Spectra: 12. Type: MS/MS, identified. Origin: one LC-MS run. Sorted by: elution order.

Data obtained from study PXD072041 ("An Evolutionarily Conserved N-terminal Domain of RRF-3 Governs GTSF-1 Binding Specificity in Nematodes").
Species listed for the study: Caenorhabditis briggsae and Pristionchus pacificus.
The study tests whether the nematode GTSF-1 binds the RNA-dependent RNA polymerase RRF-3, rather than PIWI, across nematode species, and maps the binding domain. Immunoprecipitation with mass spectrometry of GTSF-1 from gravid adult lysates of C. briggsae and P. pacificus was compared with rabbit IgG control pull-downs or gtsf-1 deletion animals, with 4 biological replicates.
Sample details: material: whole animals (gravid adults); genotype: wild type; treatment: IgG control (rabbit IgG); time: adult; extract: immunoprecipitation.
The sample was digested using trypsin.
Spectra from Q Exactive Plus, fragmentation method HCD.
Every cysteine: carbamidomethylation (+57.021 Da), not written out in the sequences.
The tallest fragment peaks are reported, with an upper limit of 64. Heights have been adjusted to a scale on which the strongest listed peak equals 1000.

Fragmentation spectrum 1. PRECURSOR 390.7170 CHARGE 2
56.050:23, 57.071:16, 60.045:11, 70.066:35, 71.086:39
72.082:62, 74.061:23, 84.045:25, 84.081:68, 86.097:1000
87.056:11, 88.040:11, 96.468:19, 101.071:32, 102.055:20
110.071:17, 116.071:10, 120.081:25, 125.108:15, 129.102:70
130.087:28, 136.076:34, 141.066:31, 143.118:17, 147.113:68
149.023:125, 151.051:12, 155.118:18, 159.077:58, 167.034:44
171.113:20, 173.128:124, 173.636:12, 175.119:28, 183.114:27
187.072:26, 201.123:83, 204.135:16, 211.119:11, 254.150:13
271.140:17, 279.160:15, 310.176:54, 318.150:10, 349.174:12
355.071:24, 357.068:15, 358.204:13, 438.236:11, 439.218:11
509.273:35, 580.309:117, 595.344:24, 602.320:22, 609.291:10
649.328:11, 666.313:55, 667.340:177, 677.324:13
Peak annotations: 147.113: y1+ +K, 310.176: y2+ +Y, 438.236: y3+ +Q, 509.273: y4+ +A, 580.309: y5+ +A, 667.340: y6+ +S, 201.123: b2+ +LS, 129.102: y1-H2O+, 130.087: y1-NH3+, 649.328: y6-H2O+, 183.114: b2-H2O+, 254.150: b3-H2O+, 173.128: a2+, 141.066: internal SA-H2O, 159.077: internal SA, 271.140: internal AAQ, 60.045: imm S, 84.045: imm Q-NH3, 84.081: imm K-NH3, 86.097: imm L/I, 101.071: imm Q, 136.076: imm Y
Ranked matches: {"LSAAQYK": 0.99}

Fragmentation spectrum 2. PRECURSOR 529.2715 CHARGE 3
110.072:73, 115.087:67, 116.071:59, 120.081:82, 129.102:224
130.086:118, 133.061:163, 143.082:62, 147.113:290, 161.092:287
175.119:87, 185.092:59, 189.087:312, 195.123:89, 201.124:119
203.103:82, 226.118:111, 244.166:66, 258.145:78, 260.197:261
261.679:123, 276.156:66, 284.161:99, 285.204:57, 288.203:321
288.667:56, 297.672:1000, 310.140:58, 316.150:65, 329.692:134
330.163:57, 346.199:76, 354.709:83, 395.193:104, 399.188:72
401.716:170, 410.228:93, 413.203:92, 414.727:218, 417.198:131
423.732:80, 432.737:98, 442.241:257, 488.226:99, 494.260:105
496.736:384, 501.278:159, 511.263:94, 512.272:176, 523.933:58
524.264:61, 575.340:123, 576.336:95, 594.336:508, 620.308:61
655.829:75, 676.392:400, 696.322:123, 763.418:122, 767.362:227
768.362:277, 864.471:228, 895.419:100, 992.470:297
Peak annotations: 147.113: y1+ +K, 276.156: y2+ +E, 494.260: y4+ +FA, 696.322: y6+ +DS, 767.362: y7+ +A, 895.419: y8+ +Q, 992.470: y9+ +P, 496.736: y9++, 285.204: b2+ +RK, 594.336: b5+ +PPD, 297.672: b5++, 346.199: b6++ +P, 410.228: b7++ +Q, 620.308: b11++, 655.829: b12++ +A, 129.102: y1-H2O+, 130.086: y1-NH3+, 258.145: y2-H2O+, 330.163: y3-NH3+, 488.226: y9-NH3++, 288.667: b5-H2O++, 401.716: b7-NH3++, 226.118: internal PQ, 310.140: internal PPD, 120.081: imm F
Ranked matches: {"RKPPDPQADSFAEK": 0.99}

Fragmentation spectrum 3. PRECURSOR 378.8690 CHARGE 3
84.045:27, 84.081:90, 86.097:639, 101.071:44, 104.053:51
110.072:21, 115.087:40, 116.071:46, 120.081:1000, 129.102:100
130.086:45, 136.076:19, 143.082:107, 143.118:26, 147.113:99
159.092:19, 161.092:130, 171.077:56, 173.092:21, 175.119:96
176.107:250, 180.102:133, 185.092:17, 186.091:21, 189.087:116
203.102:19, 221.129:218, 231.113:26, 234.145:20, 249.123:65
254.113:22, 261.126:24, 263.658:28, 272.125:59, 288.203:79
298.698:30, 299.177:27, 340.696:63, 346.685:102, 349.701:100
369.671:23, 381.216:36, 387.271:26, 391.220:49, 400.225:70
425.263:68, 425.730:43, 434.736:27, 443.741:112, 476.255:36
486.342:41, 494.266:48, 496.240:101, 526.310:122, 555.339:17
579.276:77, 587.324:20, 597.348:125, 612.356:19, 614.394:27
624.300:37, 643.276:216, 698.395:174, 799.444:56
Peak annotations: 175.119: y1+ +R, 288.203: y2+ +L, 425.263: y3+ +H, 526.310: y4+ +T, 263.658: y4++, 597.348: y5+ +A, 299.177: y5++, 698.395: y6+ +T, 349.701: y6++, 799.444: y7+ +T, 400.225: y7++, 443.741: y8++ +S, 494.266: y9++ +T, 249.123: b2+ +FT, 340.696: y6-H2O++, 391.220: y7-H2O++, 434.736: y8-H2O++, 231.113: b2-H2O+, 221.129: a2+, 161.092: internal TS-CO, 171.077: internal TS-H2O, 173.092: internal TA, 185.092: internal TT-H2O, 189.087: internal TS, 203.102: internal TT, 86.097: imm L/I, 110.072: imm H, 120.081: imm F
Ranked matches: {"FTSTTATHLR": 0.99}

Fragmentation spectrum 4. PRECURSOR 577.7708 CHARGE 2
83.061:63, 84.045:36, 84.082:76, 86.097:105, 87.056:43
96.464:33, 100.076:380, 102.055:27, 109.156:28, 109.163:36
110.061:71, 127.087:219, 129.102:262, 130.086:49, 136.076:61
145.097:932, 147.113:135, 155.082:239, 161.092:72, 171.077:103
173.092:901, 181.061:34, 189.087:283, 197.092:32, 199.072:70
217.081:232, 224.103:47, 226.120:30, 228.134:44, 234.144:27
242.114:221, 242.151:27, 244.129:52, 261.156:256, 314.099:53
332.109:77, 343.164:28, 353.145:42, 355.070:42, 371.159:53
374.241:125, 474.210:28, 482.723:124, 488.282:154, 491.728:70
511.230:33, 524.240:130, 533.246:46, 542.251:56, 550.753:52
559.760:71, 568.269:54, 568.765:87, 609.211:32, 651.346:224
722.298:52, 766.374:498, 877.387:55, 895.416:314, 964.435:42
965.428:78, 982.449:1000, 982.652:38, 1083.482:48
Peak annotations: 147.113: y1+ +K, 261.156: y2+ +N, 374.241: y3+ +L, 488.282: y4+ +N, 651.346: y5+ +Y, 766.374: y6+ +D, 895.416: y7+ +E, 982.449: y8+ +S, 491.728: y8++, 542.251: y9++ +T, 173.092: b2+ +AT, 129.102: y1-H2O+, 130.086: y1-NH3+, 244.129: y2-NH3+, 964.435: y8-H2O+, 965.428: y8-NH3+, 482.723: y8-H2O++, 533.246: y9-H2O++, 155.082: b2-H2O+, 242.114: b3-H2O+, 371.159: b4-H2O+, 145.097: a2+, 568.765: prec-H2O++, 161.092: internal TS-CO, 171.077: internal TS-H2O, 189.087: internal TS, 199.072: internal SE-H2O, 217.081: internal SE, 228.134: internal NL, 314.099: internal SED-H2O, 332.109: internal SED, 84.045: imm E-H2O, 84.082: imm K-NH3, 86.097: imm L/I, 87.056: imm N, 102.055: imm E, 136.076: imm Y
Ranked matches: {"ATSEDYNLNK": 0.99}

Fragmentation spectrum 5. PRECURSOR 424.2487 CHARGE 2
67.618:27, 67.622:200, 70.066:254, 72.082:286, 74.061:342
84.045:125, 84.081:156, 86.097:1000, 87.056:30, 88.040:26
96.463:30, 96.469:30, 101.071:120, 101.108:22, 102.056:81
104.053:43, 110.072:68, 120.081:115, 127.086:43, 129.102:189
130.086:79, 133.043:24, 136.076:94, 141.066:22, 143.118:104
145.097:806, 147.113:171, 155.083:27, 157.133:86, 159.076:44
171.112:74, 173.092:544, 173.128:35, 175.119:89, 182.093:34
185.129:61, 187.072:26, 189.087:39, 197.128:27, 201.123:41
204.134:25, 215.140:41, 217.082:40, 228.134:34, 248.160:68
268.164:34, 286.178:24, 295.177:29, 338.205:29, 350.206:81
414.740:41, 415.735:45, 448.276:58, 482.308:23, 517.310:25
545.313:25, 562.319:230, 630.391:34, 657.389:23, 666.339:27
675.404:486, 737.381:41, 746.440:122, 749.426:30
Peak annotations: 147.113: y1+ +K, 248.160: y2+ +T, 448.276: y4+ +SL, 562.319: y5+ +N, 675.404: y6+ +L, 338.205: y6++, 746.440: y7+ +A, 173.092: b2+ +TA, 286.178: b3+ +L, 129.102: y1-H2O+, 130.086: y1-NH3+, 657.389: y6-H2O+, 155.083: b2-H2O+, 268.164: b3-H2O+, 74.061: a1+, 145.097: a2+, 415.735: prec-NH3++, 157.133: internal AL-CO, 173.128: internal SL-CO, 185.129: internal AL, 197.128: internal LT-H2O, 201.123: internal SL, 215.140: internal LT, 228.134: internal LN, 84.081: imm K-NH3, 86.097: imm L/I, 87.056: imm N, 101.108: imm K
Ranked matches: {"TALNSLTK": 0.99}

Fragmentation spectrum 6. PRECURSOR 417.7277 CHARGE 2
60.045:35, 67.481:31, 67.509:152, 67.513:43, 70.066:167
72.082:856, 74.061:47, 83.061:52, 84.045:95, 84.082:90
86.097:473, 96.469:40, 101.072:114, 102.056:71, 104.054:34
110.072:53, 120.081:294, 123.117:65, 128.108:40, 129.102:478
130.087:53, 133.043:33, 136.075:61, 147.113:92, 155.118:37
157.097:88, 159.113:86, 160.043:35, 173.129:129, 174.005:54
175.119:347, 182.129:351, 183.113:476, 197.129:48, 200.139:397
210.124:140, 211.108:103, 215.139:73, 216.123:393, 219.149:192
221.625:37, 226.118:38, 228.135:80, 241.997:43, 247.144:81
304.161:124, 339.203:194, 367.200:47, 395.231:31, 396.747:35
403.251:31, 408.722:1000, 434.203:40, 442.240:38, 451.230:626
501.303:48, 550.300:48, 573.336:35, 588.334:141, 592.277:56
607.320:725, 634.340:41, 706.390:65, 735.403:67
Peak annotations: 175.119: y1+ +R, 304.161: y2+ +E, 451.230: y3+ +F, 550.300: y4+ +V, 607.320: y5+ +G, 706.390: y6+ +V, 228.135: b2+ +QV, 434.203: y3-NH3+, 210.124: b2-H2O+, 211.108: b2-NH3+, 367.200: b4-NH3+, 101.072: a1+, 200.139: a2+, 408.722: prec-H2O++, 129.102: internal VG-CO, 157.097: internal VG, 219.149: internal VF-CO, 247.144: internal VF, 72.082: imm V, 84.045: imm E-H2O, 102.056: imm E, 120.081: imm F
Ranked matches: {"QVGVFER": 0.99}

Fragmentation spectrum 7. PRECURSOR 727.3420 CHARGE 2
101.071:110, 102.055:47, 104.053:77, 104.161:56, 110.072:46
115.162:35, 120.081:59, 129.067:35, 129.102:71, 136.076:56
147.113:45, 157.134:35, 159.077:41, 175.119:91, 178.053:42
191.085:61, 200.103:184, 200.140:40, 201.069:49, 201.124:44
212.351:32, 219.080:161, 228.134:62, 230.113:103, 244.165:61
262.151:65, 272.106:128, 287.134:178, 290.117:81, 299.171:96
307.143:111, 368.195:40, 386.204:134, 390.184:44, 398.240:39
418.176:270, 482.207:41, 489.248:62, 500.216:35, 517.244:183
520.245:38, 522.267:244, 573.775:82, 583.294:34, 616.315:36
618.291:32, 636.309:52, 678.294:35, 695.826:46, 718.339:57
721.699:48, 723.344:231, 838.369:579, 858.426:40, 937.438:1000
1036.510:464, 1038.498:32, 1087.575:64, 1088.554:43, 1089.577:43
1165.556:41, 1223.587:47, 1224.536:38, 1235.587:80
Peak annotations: 175.119: y1+ +R, 262.151: y2+ +S, 522.267: y4+ +PY, 636.309: y5+ +N, 723.344: y6+ +S, 838.369: y7+ +D, 937.438: y8+ +V, 1036.510: y9+ +V, 219.080: b2+ +MS, 290.117: b3+ +A, 418.176: b4+ +Q, 517.244: b5+ +V, 616.315: b6+ +V, 573.775: y10-H2O++, 201.069: b2-H2O+, 272.106: b3-H2O+, 500.216: b5-NH3+, 191.085: a2+, 489.248: a5+, 718.339: prec-H2O++, 159.077: internal SA, 200.103: internal AQ, 200.140: internal QV-CO, 228.134: internal QV, 287.134: internal SAQ, 299.171: internal AQV, 386.204: internal SAQV, 398.240: internal AQVV, 101.071: imm Q, 104.053: imm M, 136.076: imm Y
Ranked matches: {"MSAQVVDSNPYSR": 0.99}

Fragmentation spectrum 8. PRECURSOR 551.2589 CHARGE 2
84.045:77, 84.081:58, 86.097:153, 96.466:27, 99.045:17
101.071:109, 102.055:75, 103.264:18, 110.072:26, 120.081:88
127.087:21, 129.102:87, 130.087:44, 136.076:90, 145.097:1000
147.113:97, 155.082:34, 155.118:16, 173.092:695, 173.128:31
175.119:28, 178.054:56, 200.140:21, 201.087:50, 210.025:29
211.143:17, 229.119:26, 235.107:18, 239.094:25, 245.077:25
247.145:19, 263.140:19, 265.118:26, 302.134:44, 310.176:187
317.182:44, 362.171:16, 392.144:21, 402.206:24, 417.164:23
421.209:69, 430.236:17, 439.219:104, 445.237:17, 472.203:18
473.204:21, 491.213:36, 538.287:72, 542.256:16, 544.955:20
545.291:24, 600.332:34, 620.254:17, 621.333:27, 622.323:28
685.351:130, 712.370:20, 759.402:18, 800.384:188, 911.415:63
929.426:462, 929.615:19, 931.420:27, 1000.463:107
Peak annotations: 147.113: y1+ +K, 310.176: y2+ +Y, 439.219: y3+ +E, 538.287: y4+ +V, 685.351: y5+ +F, 800.384: y6+ +D, 929.426: y7+ +E, 1000.463: y8+ +A, 173.092: b2+ +TA, 302.134: b3+ +E, 417.164: b4+ +D, 129.102: y1-H2O+, 130.087: y1-NH3+, 421.209: y3-H2O+, 911.415: y7-H2O+, 155.082: b2-H2O+, 145.097: a2+, 542.256: prec-H2O++, 201.087: internal AE, 229.119: internal VE, 245.077: internal ED, 247.145: internal FV, 362.171: internal DFV, 392.144: internal EDF, 491.213: internal EDFV, 84.045: imm E-H2O, 84.081: imm K-NH3, 102.055: imm E, 120.081: imm F, 136.076: imm Y
Ranked matches: {"TAEDFVEYK": 0.99}

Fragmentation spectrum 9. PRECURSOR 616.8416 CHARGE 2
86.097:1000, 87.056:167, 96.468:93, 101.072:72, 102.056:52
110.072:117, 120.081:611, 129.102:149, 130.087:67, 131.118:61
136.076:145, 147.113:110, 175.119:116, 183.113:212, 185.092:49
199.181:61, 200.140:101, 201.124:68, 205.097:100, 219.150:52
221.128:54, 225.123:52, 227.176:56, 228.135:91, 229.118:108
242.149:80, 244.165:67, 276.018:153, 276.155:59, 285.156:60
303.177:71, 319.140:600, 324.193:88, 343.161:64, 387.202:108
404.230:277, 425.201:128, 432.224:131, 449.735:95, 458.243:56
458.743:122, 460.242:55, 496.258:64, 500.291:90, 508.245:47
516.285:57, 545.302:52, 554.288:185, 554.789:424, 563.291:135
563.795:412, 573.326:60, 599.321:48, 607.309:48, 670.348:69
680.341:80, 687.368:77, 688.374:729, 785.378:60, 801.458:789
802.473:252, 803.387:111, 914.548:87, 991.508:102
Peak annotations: 175.119: y1+ +R, 303.177: y2+ +Q, 516.285: y4+ +NV, 688.374: y6+ +AT, 801.458: y7+ +L, 914.548: y8+ +I, 205.097: b2+ +FG, 319.140: b3+ +N, 432.224: b4+ +I, 599.321: b6-NH3+, 404.230: a4+, 199.181: internal IL-CO, 200.140: internal NI-CO, 227.176: internal IL, 228.135: internal NI, 285.156: internal GNI, 86.097: imm L/I, 87.056: imm N, 101.072: imm Q, 120.081: imm F
Ranked matches: {"FGNILATNVQR": 0.99}

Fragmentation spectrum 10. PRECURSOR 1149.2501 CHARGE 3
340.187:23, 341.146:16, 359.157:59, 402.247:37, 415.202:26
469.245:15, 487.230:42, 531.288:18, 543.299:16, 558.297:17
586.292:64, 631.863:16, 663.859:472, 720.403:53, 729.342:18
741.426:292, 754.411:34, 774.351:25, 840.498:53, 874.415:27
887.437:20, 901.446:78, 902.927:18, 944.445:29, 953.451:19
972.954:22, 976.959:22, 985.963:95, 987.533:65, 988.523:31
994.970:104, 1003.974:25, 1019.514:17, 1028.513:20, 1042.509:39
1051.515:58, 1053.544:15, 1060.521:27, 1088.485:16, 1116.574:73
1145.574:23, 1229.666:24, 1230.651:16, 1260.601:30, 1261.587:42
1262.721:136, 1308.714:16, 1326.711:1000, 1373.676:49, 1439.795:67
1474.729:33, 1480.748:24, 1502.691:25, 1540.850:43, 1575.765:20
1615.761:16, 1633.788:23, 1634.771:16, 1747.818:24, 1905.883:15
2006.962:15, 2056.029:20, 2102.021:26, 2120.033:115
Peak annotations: 402.247: y3+ +QVR, 531.288: y4+ +E, 741.426: y6+ +PL, 840.498: y7+ +V, 987.533: y8+ +M[Oxidation], 1116.574: y9+ +E, 1229.666: y10+ +L, 1326.711: y11+ +P, 663.859: y11++, 1439.795: y12+ +I, 720.403: y12++, 1540.850: y13+ +T, 359.157: b4+, 754.411: b8+, 901.446: b9+ +M[Oxidation], 1145.574: b11+ +PF, 1260.601: b12+ +D, 1373.676: b13+ +I, 1474.729: b14+ +T, 1575.765: b15+ +T, 1747.818: b17+ +GD, 874.415: b17++, 902.927: b18++ +G, 1905.883: b19+ +T, 953.451: b19++, 1003.974: b20++ +T, 2120.033: b21+ +I, 1060.521: b21++, 1262.721: y11-CH4SO+, 631.863: y11-CH4SO++, 2056.029: y19-NH3+, 1028.513: y19-NH3++, 341.146: b4-H2O+, 469.245: b5-H2O+, 1615.761: b16-NH3+, 944.445: b19-H2O++, 994.970: b20-H2O++, 2102.021: b21-H2O+, 1051.515: b21-H2O++, 340.187: internal PLE, 415.202: internal PGIM[Oxidation], 586.292: internal PLEM[Oxidation]V
Ranked matches: {"ADATKPGIM[Oxidation]PFDITTGDGTTIPLEM[Oxidation]VPLEQVR": 0.99}

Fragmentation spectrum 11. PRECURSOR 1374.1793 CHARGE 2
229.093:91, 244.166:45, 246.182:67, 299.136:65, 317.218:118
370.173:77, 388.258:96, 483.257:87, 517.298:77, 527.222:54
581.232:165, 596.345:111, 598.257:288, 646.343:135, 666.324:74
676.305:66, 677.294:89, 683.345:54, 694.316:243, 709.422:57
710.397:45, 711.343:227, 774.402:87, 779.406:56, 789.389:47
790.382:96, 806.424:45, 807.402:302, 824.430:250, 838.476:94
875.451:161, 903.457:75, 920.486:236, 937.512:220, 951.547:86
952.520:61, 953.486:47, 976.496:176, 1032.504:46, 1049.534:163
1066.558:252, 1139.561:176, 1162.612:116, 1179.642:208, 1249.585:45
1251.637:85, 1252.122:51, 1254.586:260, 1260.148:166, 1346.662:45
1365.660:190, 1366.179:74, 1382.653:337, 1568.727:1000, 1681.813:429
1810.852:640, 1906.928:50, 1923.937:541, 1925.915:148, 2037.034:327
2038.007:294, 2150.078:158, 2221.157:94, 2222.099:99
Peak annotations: 246.182: y2+ +VK, 317.218: y3+ +A, 388.258: y4+ +A, 517.298: y5+ +E, 646.343: y6+ +E, 774.402: y7+ +Q, 875.451: y8+ +T, 976.496: y9+ +T, 1139.561: y10+ +Y, 1254.586: y11+ +D, 1382.653: y12+ +Q, 1568.727: y13+ +W, 1681.813: y14+ +I, 1810.852: y15+ +E, 1923.937: y16+ +L, 2037.034: y17+ +L, 2221.157: y19+ +AL, 1260.148: y22++ +PSN, 229.093: b2+ +NN, 527.222: b5+ +PSN, 598.257: b6+ +A, 711.343: b7+ +L, 824.430: b8+ +L, 937.512: b9+ +L, 1066.558: b10+ +E, 1179.642: b11+ +I, 1906.928: y16-NH3+, 1251.637: y22-NH3++, 581.232: b6-NH3+, 694.316: b7-NH3+, 806.424: b8-H2O+, 807.402: b8-NH3+, 920.486: b9-NH3+, 1049.534: b10-NH3+, 1162.612: b11-NH3+, 683.345: a7+, 1365.660: prec-NH3++, 299.136: internal NPS, 370.173: internal PSNA, 483.257: internal PSNAL, 596.345: internal PSNALL
Ranked matches: {"NNPSNALLLEIWQDYTTQEEAAVK": 0.99}

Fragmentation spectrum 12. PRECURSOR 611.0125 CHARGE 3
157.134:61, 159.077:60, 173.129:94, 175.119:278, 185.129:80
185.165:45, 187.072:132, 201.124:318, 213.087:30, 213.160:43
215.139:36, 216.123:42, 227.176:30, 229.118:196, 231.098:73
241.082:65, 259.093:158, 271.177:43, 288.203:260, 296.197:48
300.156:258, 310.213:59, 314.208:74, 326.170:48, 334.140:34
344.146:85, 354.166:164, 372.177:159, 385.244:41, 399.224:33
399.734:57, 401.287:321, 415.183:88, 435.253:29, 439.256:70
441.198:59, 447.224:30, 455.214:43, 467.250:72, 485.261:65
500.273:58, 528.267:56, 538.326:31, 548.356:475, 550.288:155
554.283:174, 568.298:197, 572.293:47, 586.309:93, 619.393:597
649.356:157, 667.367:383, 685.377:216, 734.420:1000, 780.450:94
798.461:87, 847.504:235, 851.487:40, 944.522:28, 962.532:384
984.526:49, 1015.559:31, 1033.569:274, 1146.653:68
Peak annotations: 175.119: y1+ +R, 288.203: y2+ +I, 401.287: y3+ +L, 548.356: y4+ +F, 619.393: y5+ +A, 734.420: y6+ +D, 847.504: y7+ +L, 962.532: y8+ +D, 1033.569: y9+ +A, 1146.653: y10+ +L, 851.487: y15++, 259.093: b2+ +EE, 372.177: b3+ +L, 485.261: b4+ +L, 586.309: b5+ +T, 685.377: b6+ +V, 798.461: b7+ +L, 984.526: b9+ +AD, 271.177: y2-NH3+, 944.522: y8-H2O+, 1015.559: y9-H2O+, 241.082: b2-H2O+, 354.166: b3-H2O+, 467.250: b4-H2O+, 568.298: b5-H2O+, 667.367: b6-H2O+, 780.450: b7-H2O+, 231.098: a2+, 157.134: internal LA-CO, 159.077: internal AD-CO, 173.129: internal TV-CO, 185.129: internal LA, 185.165: internal VL-CO, 187.072: internal AD, 201.124: internal TV, 213.160: internal VL, 215.139: internal LT, 227.176: internal LL, 229.118: internal DL, 296.197: internal LTV-H2O, 300.156: internal LAD, 314.208: internal LTV, 334.140: internal DAF, 344.146: internal DLD, 385.244: internal TVLA, 399.224: internal VLAD, 415.183: internal ADLD, 447.224: internal LDAF
Ranked matches: {"EELLTVLADLDAFLIR": 0.99}